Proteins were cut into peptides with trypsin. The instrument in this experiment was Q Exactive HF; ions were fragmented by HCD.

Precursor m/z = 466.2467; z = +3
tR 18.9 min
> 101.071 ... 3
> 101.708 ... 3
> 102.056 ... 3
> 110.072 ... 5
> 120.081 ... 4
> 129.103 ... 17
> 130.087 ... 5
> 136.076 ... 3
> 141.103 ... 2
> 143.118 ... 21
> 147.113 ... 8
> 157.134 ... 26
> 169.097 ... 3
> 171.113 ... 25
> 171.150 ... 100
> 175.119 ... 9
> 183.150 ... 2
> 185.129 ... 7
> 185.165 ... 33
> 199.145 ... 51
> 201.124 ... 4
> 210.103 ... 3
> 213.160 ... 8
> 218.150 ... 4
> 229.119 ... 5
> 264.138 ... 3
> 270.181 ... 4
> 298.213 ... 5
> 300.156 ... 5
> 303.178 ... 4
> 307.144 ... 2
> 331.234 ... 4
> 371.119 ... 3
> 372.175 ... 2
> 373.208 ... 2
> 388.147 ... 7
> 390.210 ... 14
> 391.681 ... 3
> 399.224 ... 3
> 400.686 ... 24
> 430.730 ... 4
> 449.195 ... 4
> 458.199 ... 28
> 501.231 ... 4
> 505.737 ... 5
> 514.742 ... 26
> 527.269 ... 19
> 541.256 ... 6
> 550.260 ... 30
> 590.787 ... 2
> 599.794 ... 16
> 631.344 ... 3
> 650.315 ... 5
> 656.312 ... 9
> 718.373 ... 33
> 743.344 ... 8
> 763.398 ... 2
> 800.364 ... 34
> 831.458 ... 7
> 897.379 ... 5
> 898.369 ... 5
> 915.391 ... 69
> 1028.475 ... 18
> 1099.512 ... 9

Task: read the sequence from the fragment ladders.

Precursor (3+) at m/z 466.2467: neutral mass 1395.718 Da.

The y ions, taken from the C-terminus, build up from water plus a proton (19.018):
y1 175.119: +156.101 = R
y2 303.178: +128.059 = Q
y3 390.210: +87.032 = S
y4 527.269: +137.059 = H
y5 656.312: +129.043 = E
y6 743.344: +87.032 = S
y7 800.364: +57.020 = G
y8 915.391: +115.027 = D
y9 1028.475: +113.084 = L/I
y10 1099.512: +71.037 = A
Remaining mass between the last y ion and MH+: 297.21 = an unread stretch

Starting from a proton (1.007), the b series reads from the N-terminus:
b2 199.145: +198.138 = a mass that would fit V + V
b3 298.213: +99.068 = V

Combined: (198.138 Da)VALDGSEHSQR. These steps give only the mass of each gap. I and L are not distinguished.

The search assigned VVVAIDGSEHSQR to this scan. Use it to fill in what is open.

198.138 = VV (calculated 198.137)
The peptide's calculated mass is 1395.711 Da.

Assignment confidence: 0.99
Fragment ions: 101.071 = Imm-Q, 102.056 = Imm-E, 110.072 = Imm-H, 143.118 = VA-28 internal, 157.134 = AI-28 internal, 171.113 = VA internal, 171.150 = a2, 175.119 = y1, 185.129 = AI internal, 199.145 = b2, 201.124 = ID-28 internal, 229.119 = ID internal, 264.138 = y4(2+), 270.181 = VVA internal, 298.213 = b3, 300.156 = AID internal, 303.178 = y2, 372.175 = y6(2+), 390.210 = y3, 391.681 = y7-18(2+), 399.224 = VAID internal, 400.686 = y7(2+), 449.195 = y8-18(2+), 458.199 = y8(2+), 505.737 = y9-18(2+), 514.742 = y9(2+), 527.269 = y4, 541.256 = y10-18(2+), 550.260 = y10(2+), 590.787 = y11-18(2+), 599.794 = y11(2+), 656.312 = y5, 743.344 = y6, 800.364 = y7, 897.379 = y8-18, 898.369 = y8-17, 915.391 = y8, 1028.475 = y9, 1099.512 = y10